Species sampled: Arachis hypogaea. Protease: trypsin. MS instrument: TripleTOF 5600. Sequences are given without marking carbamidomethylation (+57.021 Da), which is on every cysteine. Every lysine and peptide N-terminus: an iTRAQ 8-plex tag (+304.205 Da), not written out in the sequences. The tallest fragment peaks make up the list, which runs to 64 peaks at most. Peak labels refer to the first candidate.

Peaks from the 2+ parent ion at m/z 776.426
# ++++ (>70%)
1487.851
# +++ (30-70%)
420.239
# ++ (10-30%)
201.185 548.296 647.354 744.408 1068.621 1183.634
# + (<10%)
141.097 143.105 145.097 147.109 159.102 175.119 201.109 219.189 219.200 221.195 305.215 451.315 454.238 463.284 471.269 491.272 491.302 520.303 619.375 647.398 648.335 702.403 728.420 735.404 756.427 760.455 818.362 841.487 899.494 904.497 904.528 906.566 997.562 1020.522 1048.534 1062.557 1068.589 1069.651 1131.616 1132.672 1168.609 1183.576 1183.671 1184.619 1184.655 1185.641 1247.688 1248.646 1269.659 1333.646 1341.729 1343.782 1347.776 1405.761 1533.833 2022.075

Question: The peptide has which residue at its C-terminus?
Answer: Arginine (R)

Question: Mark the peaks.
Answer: 175.119 = y_1, 648.335 = y_5, 420.239 = b_1, 491.272 = b_2, 548.296 = b_3, 647.354 = b_4, 760.455 = b_5, 904.497 = b_7, 1131.616 = b_9, 841.487 = y_8-CH4SO, 463.284 = a_2, 520.303 = a_3

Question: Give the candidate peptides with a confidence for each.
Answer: DAGVISGLNVM[Oxidation]R, 99%

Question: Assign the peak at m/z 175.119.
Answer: At m/z 175.119 the ion is y_1, which denotes the last residue (R), charge 1+.